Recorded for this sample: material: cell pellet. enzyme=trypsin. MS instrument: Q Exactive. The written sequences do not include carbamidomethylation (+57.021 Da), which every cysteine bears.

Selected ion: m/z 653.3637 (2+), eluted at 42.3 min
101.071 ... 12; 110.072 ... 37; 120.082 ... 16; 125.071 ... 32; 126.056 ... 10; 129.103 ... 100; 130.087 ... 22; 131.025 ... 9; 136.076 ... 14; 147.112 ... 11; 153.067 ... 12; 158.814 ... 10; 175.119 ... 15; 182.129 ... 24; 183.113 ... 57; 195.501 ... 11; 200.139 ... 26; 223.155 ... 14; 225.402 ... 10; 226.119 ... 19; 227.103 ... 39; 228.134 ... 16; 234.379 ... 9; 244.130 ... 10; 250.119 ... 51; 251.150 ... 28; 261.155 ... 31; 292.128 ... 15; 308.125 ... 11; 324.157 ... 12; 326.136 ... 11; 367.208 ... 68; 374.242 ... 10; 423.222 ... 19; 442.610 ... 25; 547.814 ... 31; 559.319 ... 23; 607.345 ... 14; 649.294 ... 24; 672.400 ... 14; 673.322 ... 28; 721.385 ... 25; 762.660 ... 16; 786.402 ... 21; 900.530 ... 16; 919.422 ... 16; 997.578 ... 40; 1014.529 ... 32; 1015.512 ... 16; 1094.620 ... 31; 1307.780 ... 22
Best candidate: NPPPEVLANINK (prob. 99%)
Chemical formula: C58H96N16O18
Calculated monoisotopic mass: 1304.7089 Da
Matched intensity: 34%
Observed mass: 1304.713 Da
Stretches of unproven order: N1-P2, E5-V6, A8-N9
Identified fragments:
| m/z | ion |
|---|---|
| 129.103 | y1-18 |
| 997.578 | y9 |
| 1094.620 | y10 |
| 261.155 | y2 |
| 547.814 | y10^2 |
| 559.319 | y5 |
| 130.087 | y1-17 |
| 423.222 | internal PPEV |
| 900.530 | y8 |
| 292.128 | b3-17 |
| 607.345 | internal PPEVLA |
| 672.400 | y6 |
| 324.157 | internal PPE |
| 147.112 | y1 |
| 374.242 | y3 |
| 244.130 | y2-17 |